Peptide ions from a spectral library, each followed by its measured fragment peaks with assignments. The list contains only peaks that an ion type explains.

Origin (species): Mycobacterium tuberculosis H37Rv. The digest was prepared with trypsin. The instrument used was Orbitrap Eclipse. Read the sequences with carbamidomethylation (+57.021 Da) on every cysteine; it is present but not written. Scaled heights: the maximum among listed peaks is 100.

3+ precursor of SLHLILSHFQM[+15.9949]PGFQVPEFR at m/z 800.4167
110.071	28 [immonium H],
120.081	53 [immonium F],
173.128	40 [a2],
175.119	42 [y1],
201.123	31 [b2],
226.119	18 [y3^2],
320.171	17 [b3-H2O],
322.189	15 [y2],
338.183	36 [b3],
451.267	29 [b4],
538.779	17 [y9^2],
548.282	47 [y4],
588.832	15 [b10^2],
662.347	17 [b11^2],
775.405	25 [y6],
918.450	22 [y15^2],
922.490	14 [y7],
975.001	25 [b17^2],
1030.530	24 [b18-H2O^2],
1031.533	38 [y17^2],
1076.554	100 [y9],
1159.592	18 [y10-CH4SO],
1176.644	15 [b10]
Confidence: confident